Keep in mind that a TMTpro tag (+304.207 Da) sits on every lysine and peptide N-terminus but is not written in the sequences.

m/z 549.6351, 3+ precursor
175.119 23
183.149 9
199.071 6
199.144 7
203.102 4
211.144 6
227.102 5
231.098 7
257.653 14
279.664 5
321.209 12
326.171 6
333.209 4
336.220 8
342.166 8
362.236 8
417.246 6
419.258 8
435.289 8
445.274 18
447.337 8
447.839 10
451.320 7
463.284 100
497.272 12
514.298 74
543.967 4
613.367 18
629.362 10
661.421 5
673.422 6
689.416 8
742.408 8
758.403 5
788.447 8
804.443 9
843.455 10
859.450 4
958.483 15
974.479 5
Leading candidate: GTP[Oxidation]LDTEVPLER
Posterior probability: 70%
Other candidates: anything else 30%
Precursor neutral mass: 1645.883 Da
Matched peaks: 175.119 = y1 | 183.149 = internal-PL-CO | 203.102 = internal-TE-CO | 211.144 = internal-PL | 231.098 = internal-TE | 257.653 = y4²⁺ | 326.171 = internal-EVP | 342.166 = internal-P[Oxidation]LD | 362.236 = b1 | 417.246 = y3 | 435.289 = a2 | 445.274 = b2-H2O | 463.284 = b2 | 497.272 = y4-NH3 | 514.298 = y4 | 613.367 = y5 | 661.421 = a4 | 689.416 = b4 | 742.408 = y6 | 804.443 = b5 | 843.455 = y7 | 958.483 = y8

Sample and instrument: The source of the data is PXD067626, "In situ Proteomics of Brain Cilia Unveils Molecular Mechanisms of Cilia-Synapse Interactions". The material is from Mus musculus. Conditions of this sample: extract: streptavidin-enriched biotinylated proteins; fraction: fraction 2. The protease here was trypsin. The spectra were recorded with HCD fragmentation.